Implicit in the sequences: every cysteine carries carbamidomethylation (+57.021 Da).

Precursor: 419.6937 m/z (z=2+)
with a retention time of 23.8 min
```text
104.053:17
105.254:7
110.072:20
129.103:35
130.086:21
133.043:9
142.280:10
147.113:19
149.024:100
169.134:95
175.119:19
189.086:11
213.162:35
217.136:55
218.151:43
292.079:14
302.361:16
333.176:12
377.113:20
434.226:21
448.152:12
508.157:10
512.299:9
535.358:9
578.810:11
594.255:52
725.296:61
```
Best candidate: IMCTDAK (firm, 99%)
Error: +0.5 ppm | Matched intensity: 54% | From protein: Succinate--CoA ligase [ADP-forming] subunit beta, mitochondrial (LSC2, P53312) | Observed mass: 837.373 Da | Order not shown by the fragments: none
Identified fragments:
725.296  y6
217.136  a2
594.255  y5
218.151  y2
129.103  y1-H2O
130.086  y1-NH3
434.226  y4
377.113  internal-CTD
147.113  y1
104.053  immonium M
292.079  internal-MC
333.176  y3
448.152  internal-CTDA
508.157  internal-MCTD
133.043  immonium C(cam)

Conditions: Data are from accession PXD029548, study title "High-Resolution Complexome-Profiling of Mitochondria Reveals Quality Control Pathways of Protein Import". Organism(s): Saccharomyces cerevisiae. The sample: material: isolated mitochondria; extract: digitonin-solubilised protein complexes, blue native gel slice; fraction: gel slice 113. Proteins were digested with trypsin. Spectrometer: Orbitrap Exploris 480.